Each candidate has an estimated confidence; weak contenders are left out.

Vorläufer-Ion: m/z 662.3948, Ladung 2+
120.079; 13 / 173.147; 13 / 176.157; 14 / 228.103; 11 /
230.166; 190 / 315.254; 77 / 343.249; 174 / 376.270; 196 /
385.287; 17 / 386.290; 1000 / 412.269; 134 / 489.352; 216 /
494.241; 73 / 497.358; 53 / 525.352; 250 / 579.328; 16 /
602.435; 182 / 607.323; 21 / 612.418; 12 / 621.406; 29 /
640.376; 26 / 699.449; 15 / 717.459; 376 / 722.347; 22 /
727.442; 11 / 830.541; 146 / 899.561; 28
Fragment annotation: 376.270 is y1, 489.352 is y2, 602.435 is y3, 717.459 is y4, 830.541 is y5, 343.249 is b1, 494.241 is b2, 607.323 is b3, 722.347 is b4, 699.449 is y4-18, 315.254 is a1, 579.328 is a3, 230.166 is tag ion
Plausible peptides:
* (tmt)-IC(triox)LDILK(tmt)	fairly high, 85%
* something unlisted	very low, 15%
Share of listed intensity explained: 51%
Cleavages seen: 6 of 6
Measured neutral mass: 1322.775 Da

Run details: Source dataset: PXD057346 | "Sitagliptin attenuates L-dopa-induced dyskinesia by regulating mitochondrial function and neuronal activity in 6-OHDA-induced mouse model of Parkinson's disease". This one is from Mus musculus. Experimental condition: run type: fraction series; material: striatum; mixed conditions: vehicle + L-dopa and sitagliptin + L-dopa; fraction: fraction 09. enzyme=trypsin. Recorded with HCD fragmentation (instrument: Orbitrap Exploris 240).